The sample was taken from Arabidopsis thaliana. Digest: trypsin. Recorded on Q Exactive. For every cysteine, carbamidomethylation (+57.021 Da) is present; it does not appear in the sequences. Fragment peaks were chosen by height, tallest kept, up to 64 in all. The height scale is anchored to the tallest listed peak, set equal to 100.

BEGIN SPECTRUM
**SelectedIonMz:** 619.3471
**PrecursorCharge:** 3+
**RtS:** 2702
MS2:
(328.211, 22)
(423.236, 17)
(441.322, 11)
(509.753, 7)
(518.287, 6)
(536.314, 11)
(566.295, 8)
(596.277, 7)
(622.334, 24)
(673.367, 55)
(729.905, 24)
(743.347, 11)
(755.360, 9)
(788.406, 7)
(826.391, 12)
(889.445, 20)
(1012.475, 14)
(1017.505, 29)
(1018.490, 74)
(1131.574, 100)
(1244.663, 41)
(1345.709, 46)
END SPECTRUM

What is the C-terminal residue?
Lysine, symbol K.

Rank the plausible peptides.
1) NGLLITLLETN(deam)HLFEK, 0.95

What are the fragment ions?
y9 at 1131.574 | y8 at 1018.490 | y5 at 673.367 | y11 at 1345.709 | y10 at 1244.663 | y12^2 at 729.905 | y7 at 889.445 | y3 at 423.236 | y4 at 536.314 | y9^2 at 566.295 | y6 at 788.406 | y8^2 at 509.753

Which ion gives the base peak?
Ion: y9. m/z: 1131.574. Corresponds to the last 9 residues (LETNHLFEK), charge 1+.

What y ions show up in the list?
y3, y4, y5, y6, y7, y8, y9, y10, y11 and y12.